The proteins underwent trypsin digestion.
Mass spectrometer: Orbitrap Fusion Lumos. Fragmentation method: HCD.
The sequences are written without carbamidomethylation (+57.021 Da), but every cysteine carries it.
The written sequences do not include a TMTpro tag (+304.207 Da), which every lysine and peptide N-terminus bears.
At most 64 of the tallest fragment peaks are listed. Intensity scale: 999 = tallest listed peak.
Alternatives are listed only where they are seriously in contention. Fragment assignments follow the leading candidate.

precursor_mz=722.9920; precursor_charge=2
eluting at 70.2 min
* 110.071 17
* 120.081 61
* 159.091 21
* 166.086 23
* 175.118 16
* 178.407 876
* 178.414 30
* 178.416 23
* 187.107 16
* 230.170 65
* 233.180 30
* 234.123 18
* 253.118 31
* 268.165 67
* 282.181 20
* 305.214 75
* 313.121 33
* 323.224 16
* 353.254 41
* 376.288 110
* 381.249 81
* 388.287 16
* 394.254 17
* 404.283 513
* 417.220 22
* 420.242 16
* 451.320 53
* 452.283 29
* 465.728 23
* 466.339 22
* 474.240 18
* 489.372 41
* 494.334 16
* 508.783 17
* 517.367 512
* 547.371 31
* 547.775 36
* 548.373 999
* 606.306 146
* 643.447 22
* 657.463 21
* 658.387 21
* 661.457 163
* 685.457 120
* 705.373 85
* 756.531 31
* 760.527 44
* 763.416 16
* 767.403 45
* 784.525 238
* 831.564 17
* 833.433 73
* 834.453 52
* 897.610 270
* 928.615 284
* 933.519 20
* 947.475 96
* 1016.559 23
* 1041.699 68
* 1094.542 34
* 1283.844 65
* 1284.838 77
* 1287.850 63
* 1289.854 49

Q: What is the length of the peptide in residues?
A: The peptide is 8 residues long.

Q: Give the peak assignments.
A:
- 451.320: y1
- 548.373: y2
- 661.457: y3
- 760.527: y4
- 831.564: y5
- 928.615: y6
- 1041.699: y7
- 404.283: b1
- 517.367: b2
- 685.457: b4
- 784.525: b5
- 897.610: b6
- 643.447: y3-H2O
- 376.288: a1
- 489.372: a2
- 657.463: a4
- 756.531: a5
- 268.165: int. PAV
- 282.181: int. LPA
- 381.249: int. LPAV
- 305.214: cleaved tag

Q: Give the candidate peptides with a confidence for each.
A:
- VLPAVIPK: 99%